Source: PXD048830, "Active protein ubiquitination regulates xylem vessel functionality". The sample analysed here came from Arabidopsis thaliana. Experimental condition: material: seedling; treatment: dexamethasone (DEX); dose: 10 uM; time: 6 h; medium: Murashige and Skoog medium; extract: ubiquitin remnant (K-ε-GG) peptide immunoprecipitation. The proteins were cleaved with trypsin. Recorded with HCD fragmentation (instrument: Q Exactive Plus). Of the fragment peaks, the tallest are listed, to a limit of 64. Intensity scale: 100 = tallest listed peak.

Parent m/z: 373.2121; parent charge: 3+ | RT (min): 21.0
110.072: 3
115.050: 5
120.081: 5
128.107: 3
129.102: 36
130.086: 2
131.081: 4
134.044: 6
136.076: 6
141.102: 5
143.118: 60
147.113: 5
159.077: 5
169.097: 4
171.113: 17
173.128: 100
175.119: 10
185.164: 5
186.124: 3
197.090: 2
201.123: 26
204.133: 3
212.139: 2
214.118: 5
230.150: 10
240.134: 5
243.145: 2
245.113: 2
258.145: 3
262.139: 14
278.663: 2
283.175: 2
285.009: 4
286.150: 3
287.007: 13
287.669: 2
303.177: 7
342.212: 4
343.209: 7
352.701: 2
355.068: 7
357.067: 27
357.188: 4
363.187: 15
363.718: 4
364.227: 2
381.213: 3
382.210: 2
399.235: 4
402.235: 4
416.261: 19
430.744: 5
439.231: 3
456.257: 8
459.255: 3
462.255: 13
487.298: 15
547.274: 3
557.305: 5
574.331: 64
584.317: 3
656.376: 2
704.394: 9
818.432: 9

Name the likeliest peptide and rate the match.
SLVNK(gg)VTKD (99%)

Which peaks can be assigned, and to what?
y1 134.044 | a2 173.128 | b2 201.123 | y2-NH3 245.113 | y2 262.139 | y5++ 352.701 | y3 363.187 | int(VNK(gg)) 456.257 | y7++ 459.255 | y4 462.255 | int(NK(gg)VT) 557.305 | b5 656.376 | y5 704.394 | y6 818.432

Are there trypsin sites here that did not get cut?
Count: 1. Location: after K8.

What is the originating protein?
Probable histone H2A variant 2 (At2g38810, Q9SII0), residues 128 to 136.

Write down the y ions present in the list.
y1, y2, y3, y4, y5, y6 and y7.

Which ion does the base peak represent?
The signal at m/z 173.128 corresponds to a2, namely the first 2 residues (SL), charge 1+, minus CO.